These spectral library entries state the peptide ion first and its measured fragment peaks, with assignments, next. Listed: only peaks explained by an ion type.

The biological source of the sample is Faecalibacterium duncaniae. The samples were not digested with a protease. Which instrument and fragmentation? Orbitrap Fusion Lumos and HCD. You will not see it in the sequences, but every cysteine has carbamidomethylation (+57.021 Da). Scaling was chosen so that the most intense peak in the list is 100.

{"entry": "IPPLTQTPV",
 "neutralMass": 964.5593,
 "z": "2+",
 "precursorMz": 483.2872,
 "mzs": [215.140, 638.352, 211.145, 183.150, 733.426, 751.436, 308.198, 86.097, 650.389, 537.305, 316.188, 723.441, 737.420, 409.245, 541.300, 421.282, 440.251, 504.319, 522.330, 101.071, 622.394, 84.045, 230.114, 632.378, 199.108, 834.472],
 "intensities": [100, 13, 13, 11, 11, 11, 9, 9, 8, 8, 6, 5, 5, 5, 4, 4, 3, 3, 3, 2, 2, 2, 2, 2, 2, 2],
 "ann": ["y2", "int(PPLTQT)", "b2", "a2", "b7-H2O", "b7", "b3", "Imm-L/I", "b6", "int(PPLTQ)", "y3", "a7", "y7-H2O", "int(PPLT)", "int(PLTQT)", "b4", "int(PLTQ)", "b5-H2O", "b5", "Imm-Q", "a6", "Imm-Q-NH3", "int(TQ)", "b6-H2O", "int(TP)", "y8-H2O"]}
Est. probability: 99%